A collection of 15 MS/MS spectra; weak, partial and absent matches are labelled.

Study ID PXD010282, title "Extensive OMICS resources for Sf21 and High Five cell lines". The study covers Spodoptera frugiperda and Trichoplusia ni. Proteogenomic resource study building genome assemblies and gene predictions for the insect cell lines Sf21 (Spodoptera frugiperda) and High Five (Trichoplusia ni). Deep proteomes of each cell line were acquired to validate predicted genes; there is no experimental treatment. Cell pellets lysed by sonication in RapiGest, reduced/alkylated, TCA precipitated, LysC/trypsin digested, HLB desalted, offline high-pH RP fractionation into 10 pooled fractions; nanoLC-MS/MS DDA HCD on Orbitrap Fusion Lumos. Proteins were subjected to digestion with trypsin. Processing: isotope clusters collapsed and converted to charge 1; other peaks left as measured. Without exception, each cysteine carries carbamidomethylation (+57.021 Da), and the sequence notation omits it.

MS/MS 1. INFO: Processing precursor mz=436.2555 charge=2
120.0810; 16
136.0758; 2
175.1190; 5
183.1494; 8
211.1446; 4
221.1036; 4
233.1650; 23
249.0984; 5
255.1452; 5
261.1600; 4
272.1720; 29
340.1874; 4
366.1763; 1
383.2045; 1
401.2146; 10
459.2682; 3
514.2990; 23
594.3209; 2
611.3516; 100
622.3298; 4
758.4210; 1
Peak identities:
175.1190	y1 +R
272.1720	y2 +P
401.2146	y3 +E
514.2990	y4 +L
611.3516	y5 +P
758.4210	y6 +F
261.1600	b2 +LF
255.1452	y2-NH3
383.2045	y3-H2O
594.3209	y5-NH3
233.1650	a2
183.1494	int PL-CO
211.1446	int PL
340.1874	int PLE
120.0810	imm. F
Rank 1: LFPLEPR, confident, 99%
Formula: C42H66N10O10; Calculated monoisotopic mass: 870.4963 Da; Taxon: Trichoplusia ni; Neutral mass: 870.496 Da

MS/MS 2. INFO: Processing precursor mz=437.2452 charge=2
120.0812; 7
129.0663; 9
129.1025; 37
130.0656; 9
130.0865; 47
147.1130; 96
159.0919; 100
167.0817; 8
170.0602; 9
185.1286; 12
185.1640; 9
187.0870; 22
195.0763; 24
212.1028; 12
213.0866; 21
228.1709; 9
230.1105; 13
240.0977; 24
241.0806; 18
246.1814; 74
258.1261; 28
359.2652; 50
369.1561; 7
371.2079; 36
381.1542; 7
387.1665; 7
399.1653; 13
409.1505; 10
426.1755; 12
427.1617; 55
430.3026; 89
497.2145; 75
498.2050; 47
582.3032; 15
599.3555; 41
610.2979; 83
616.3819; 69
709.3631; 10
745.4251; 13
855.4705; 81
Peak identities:
147.1130	y1 +K
246.1814	y2 +V
359.2652	y3 +L
430.3026	y4 +A
616.3819	y5 +W
745.4251	y6 +E
129.1025	y1-H2O
130.0865	y1-NH3
228.1709	y2-H2O
599.3555	y5-NH3
240.0977	b2-H2O
241.0806	b2-NH3
426.1755	b3-H2O
427.1617	b3-NH3
497.2145	b4-H2O
610.2979	b5-H2O
709.3631	b6-H2O
230.1105	a2
185.1286	int AL
258.1261	int WA
369.1561	int EWA-H2O
371.2079	int WAL
387.1665	int EWA
159.0919	imm. W
Rank 1: QEWALVK, confident, 99%
Formula: C41H64N10O11; Calculated monoisotopic mass: 872.4756 Da; Neutral mass: 872.476 Da

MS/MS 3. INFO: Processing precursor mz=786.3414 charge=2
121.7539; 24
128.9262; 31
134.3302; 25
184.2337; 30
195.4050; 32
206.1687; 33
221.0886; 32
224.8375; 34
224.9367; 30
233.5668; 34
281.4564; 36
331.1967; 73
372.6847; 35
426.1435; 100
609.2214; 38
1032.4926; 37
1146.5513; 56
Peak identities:
331.1967	y3 +PSK
1032.4926	y11
1146.5513	y12 +N
426.1435	b3 +[+42.0106]-MDH
Rank 1: [+42.0106]-MDHNSAGSSPNTPSK, possible, 60%
Neutral mass: 1570.668 Da

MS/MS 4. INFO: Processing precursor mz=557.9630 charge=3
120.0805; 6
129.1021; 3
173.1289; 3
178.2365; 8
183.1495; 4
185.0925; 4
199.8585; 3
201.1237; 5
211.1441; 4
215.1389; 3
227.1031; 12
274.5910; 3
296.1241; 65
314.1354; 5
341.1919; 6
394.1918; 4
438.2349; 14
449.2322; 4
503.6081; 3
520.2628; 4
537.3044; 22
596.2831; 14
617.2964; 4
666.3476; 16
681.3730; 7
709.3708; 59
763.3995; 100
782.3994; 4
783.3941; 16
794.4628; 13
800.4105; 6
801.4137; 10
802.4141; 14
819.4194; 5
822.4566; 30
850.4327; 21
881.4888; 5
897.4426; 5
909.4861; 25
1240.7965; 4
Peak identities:
438.2349	y4
537.3044	y5 +V
666.3476	y6 +E
763.3995	y7 +P
850.4327	y8 +S
596.2831	b4
709.3708	b5 +L
822.4566	b6 +L
909.4861	b7 +S
129.1021	y1-H2O
681.3730	a5
794.4628	a6
881.4888	a7
173.1289	int LS-CO
185.0925	int SP
201.1237	int LS
227.1031	int PE
296.1241	int SPE-H2O
314.1354	int SPE
617.2964	int PEVGFS
120.0805	imm. F
Rank 1: FREYLLSPEVGFSK, confident, 99%
Formula: C79H118N18O22; Calculated monoisotopic mass: 1670.8668 Da; Taxon: Trichoplusia ni; Neutral mass: 1670.867 Da

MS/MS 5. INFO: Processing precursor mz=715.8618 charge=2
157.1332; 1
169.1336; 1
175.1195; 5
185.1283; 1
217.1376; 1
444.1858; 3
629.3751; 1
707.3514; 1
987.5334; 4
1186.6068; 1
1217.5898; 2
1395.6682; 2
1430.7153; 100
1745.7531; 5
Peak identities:
175.1195	y1 +R
629.3751	y6
987.5334	y9 +MQV
1217.5898	y11 +DD
444.1858	b4
707.3514	precursor-NH3²⁺
1430.7153	precursor
Rank 1: GRDDMQVNVAGLR, probable, 90%
Formula: C57H99N21O20S; Calculated monoisotopic mass: 1429.7096 Da; Taxon: Trichoplusia ni; Neutral mass: 1429.709 Da

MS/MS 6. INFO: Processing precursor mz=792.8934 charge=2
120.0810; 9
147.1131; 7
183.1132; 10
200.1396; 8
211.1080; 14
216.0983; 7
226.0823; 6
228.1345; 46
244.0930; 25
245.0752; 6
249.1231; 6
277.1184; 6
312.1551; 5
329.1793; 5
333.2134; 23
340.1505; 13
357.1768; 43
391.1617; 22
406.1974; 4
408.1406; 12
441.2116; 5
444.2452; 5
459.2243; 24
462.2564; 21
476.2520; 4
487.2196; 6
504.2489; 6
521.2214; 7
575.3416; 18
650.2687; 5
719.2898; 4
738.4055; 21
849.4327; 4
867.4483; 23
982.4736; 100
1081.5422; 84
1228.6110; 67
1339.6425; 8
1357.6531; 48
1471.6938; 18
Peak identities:
147.1131	y1 +K
333.2134	y3 +SV
462.2564	y4 +E
575.3416	y5 +L
738.4055	y6 +Y
867.4483	y7 +E
982.4736	y8 +D
1081.5422	y9 +V
1228.6110	y10 +F
1357.6531	y11 +E
1471.6938	y12 +N
228.1345	b2 +IN
357.1768	b3 +E
504.2489	b4 +F
444.2452	y4-H2O
849.4327	y7-H2O
1339.6425	y11-H2O
211.1080	b2-NH3
340.1505	b3-NH3
487.2196	b4-NH3
200.1396	a2
329.1793	a3
476.2520	a4
216.0983	int NE-CO
226.0823	int NE-H2O
244.0930	int NE
245.0752	int DE
249.1231	int EF-CO
277.1184	int EF
391.1617	int NEF
406.1974	int EYL
408.1406	int DEY
521.2214	int DEYL
120.0810	imm. F
Rank 1: INEFVDEYLESVK, confident, 99%
Formula: C72H109N15O25; Calculated monoisotopic mass: 1583.7719 Da; Taxon: Trichoplusia ni; Neutral mass: 1583.772 Da

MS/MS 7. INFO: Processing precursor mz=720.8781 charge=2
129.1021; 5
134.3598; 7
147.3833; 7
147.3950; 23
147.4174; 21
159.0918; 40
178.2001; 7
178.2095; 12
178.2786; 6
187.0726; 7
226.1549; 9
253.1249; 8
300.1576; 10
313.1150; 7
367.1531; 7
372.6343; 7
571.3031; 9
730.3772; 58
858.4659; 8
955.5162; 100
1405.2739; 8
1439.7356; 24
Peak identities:
730.3772	y6
858.4659	y7 +K
955.5162	y8 +P
571.3031	y9²⁺ +W
187.0726	b2 +GE
300.1576	b3 +I
129.1021	y1-H2O
226.1549	int PK
159.0918	imm. W
Rank 1: GEIWPKPQQETK, probable, 90%
Formula: C65H101N17O20; Calculated monoisotopic mass: 1439.7409 Da; Taxon: Trichoplusia ni; Neutral mass: 1439.742 Da

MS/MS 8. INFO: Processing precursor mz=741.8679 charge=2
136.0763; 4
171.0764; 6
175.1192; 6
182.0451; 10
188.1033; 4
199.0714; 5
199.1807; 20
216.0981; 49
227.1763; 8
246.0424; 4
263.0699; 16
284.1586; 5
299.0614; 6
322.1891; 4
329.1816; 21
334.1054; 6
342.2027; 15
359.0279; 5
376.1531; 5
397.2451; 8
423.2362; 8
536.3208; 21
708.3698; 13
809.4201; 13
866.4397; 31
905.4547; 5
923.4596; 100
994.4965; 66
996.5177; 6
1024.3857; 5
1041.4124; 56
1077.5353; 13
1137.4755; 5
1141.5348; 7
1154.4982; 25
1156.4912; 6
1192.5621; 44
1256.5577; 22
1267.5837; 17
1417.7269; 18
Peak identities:
175.1192	y1 +R
322.1891	y2 +F
423.2362	y3 +T
536.3208	y4 +I
708.3698	y6 +GD
809.4201	y7 +T
866.4397	y8 +G
923.4596	y9 +G
994.4965	y10 +A
1141.5348	y11 +M[+15.9949]
1256.5577	y12 +D
227.1763	b2 +LL
342.2027	b3 +D
905.4547	y9-H2O
1077.5353	y11-CH4SO
1192.5621	y12-CH4SO
199.1807	a2
216.0981	int GGT
263.0699	int DM[+15.9949]
334.1054	int DM[+15.9949]A
376.1531	int LDM[+15.9949]
Rank 1: LLDM[+15.9949]AGGTGDITFR, confident, 99%
Formula: C63H103N17O22S; Calculated monoisotopic mass: 1481.7184 Da; Taxon: Trichoplusia ni; Neutral mass: 1481.721 Da

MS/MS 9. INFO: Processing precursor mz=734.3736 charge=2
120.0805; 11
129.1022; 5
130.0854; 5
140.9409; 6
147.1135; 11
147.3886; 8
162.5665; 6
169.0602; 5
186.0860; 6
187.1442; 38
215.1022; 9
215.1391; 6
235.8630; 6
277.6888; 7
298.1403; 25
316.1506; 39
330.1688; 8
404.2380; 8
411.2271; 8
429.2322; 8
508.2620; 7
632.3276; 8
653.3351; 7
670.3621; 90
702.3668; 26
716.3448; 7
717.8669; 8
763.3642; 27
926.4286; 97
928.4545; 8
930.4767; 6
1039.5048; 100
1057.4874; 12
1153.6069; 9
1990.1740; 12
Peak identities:
147.1135	y1 +K
632.3276	y5
763.3642	y6 +M
926.4286	y7 +Y
1039.5048	y8 +I
215.1022	b2 +VD
316.1506	b3 +T
429.2322	b4 +I
129.1022	y1-H2O
130.0854	y1-NH3
298.1403	b3-H2O
411.2271	b4-H2O
187.1442	int TI-CO
215.1391	int TI
Rank 1: VDTIIYMEDQLK, confident, 99%
Formula: C65H106N14O22S; Calculated monoisotopic mass: 1466.7327 Da; Neutral mass: 1466.733 Da

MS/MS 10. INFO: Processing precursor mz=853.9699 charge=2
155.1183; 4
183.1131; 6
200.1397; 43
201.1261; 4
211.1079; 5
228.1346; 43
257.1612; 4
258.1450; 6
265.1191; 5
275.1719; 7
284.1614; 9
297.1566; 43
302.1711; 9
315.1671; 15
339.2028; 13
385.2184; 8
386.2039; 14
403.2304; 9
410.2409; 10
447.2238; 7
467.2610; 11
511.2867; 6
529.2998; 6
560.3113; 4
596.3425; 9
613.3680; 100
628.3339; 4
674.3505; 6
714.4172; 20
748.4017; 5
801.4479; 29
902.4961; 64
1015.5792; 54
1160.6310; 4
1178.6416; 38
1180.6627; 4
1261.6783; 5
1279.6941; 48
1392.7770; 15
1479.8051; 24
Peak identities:
275.1719	y2 +QK
403.2304	y3 +Q
613.3680	y5 +PL
714.4172	y6 +T
801.4479	y7 +S
902.4961	y8 +T
1015.5792	y9 +L
1178.6416	y10 +Y
1279.6941	y11 +T
1392.7770	y12 +L
1479.8051	y13 +S
228.1346	b2 +NL
315.1671	b3 +S
529.2998	b5 +LT
257.1612	y2-H2O
258.1450	y2-NH3
385.2184	y3-H2O
386.2039	y3-NH3
596.3425	y5-NH3
1160.6310	y10-H2O
1261.6783	y11-H2O
211.1079	b2-NH3
297.1566	b3-H2O
410.2409	b4-H2O
511.2867	b5-H2O
674.3505	b6-H2O
200.1397	a2
265.1191	int TY
284.1614	int SLT-H2O
302.1711	int SLT
339.2028	int PLQ
467.2610	int PLQQ
Rank 1: NLSLTYLTSTPLQQK, confident, 99%
Formula: C76H127N19O25; Calculated monoisotopic mass: 1705.9251 Da; Neutral mass: 1705.925 Da

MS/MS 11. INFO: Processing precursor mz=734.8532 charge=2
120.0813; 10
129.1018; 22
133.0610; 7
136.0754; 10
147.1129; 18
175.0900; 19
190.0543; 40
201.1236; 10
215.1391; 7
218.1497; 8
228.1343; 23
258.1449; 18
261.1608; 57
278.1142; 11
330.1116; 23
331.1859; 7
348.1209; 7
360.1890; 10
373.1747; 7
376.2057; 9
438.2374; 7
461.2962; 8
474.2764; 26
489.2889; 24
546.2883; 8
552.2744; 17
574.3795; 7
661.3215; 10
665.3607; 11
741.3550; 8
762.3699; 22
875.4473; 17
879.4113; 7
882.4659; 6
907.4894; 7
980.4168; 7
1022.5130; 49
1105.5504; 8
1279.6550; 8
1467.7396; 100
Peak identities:
147.1129	y1 +K
438.2374	y3 +YQ
552.2744	y4 +N
665.3607	y5 +I
907.4894	y7 +EI
1022.5130	y8 +D
1279.6550	y11 +TGV
190.0543	b1 +[+42.0106]-M[+15.9949]
348.1209	b3 +TG
129.1018	y1-H2O
258.1449	y2-NH3
330.1116	b3-H2O
373.1747	int TGVD
136.0754	imm. Y
Rank 1: [+42.0106]-M[+15.9949]TGVDEIINYQK, confident, 99%
Formula: C63H101N15O23S; Calculated monoisotopic mass: 1467.6915 Da; Taxon: Trichoplusia ni; Neutral mass: 1467.692 Da

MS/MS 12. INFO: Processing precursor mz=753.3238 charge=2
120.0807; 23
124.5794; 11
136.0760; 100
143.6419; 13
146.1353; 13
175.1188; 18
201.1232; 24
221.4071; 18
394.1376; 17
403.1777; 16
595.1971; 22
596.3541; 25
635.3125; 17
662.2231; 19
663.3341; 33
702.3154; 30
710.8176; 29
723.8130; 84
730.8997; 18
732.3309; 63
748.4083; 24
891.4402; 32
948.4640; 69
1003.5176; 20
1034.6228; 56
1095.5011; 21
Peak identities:
403.1777	b3 +RMD
663.3341	b5 +FL
891.4402	b7 +LD
948.4640	b8 +G
1095.5011	b9 +M[+15.9949]
120.0807	imm. F
136.0760	imm. Y
Rank 1: RMDFLLDGM[+15.9949]YND, probable, 90%
Formula: C64H96N16O22S2; Calculated monoisotopic mass: 1504.6327 Da; Neutral mass: 1504.633 Da

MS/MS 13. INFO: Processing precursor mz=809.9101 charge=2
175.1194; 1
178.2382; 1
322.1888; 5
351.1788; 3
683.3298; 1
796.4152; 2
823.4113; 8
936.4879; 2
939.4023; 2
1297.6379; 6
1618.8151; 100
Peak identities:
175.1194	y1 +R
322.1888	y2 +F
823.4113	y6
936.4879	y7 +I
683.3298	b6
796.4152	b7 +I
1297.6379	b11
1618.8151	precursor
Rank 1: [-17.0265]-QGFPNRIPFQEFR, probable, 90%
Formula: C76H107N21O19; Calculated monoisotopic mass: 1617.8052 Da; Neutral mass: 1617.806 Da

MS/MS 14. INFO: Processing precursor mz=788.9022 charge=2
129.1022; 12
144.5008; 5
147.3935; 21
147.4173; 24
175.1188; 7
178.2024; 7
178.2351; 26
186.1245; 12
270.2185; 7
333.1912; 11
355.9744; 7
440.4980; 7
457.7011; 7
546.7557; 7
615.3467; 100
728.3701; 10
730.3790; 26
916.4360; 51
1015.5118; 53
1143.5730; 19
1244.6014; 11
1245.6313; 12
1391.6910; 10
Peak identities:
175.1188	y1 +R
615.3467	y5
730.3790	y6 +D
916.4360	y8 +AD
1015.5118	y9 +V
1143.5730	y10 +Q
1244.6014	y11 +T
1391.6910	y12 +F
186.1245	b2 +GK
333.1912	b3 +F
Rank 1: GKFTQVADDPETLR, confident, 99%
Formula: C68H109N19O24; Calculated monoisotopic mass: 1575.7893 Da; Neutral mass: 1575.790 Da

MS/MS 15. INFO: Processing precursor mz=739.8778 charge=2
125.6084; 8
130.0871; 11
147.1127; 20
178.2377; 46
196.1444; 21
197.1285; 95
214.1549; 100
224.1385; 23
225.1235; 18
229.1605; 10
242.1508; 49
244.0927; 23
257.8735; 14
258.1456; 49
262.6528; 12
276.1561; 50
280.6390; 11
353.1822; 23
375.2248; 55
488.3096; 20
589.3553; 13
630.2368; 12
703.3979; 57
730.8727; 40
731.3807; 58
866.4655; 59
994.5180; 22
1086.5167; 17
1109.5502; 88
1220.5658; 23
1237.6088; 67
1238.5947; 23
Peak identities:
147.1127	y1 +K
276.1561	y2 +E
375.2248	y3 +V
488.3096	y4 +L
589.3553	y5 +T
703.3979	y6 +N
866.4655	y7 +Y
994.5180	y8 +Q
1109.5502	y9 +D
1237.6088	y10 +Q
242.1508	b2 +QI
130.0871	y1-NH3
258.1456	y2-H2O
224.1385	b2-H2O
225.1235	b2-NH3
353.1822	b3-NH3
1086.5167	b9-H2O
214.1549	a2
730.8727	precursor-H2O²⁺
244.0927	int QD
731.3807	precursor-H2O²⁺ 13C
Rank 1: QIQDQYNTLVEK, confident, 99%
Formula: C64H103N17O23; Calculated monoisotopic mass: 1477.7413 Da; Taxon: Trichoplusia ni; Neutral mass: 1477.741 Da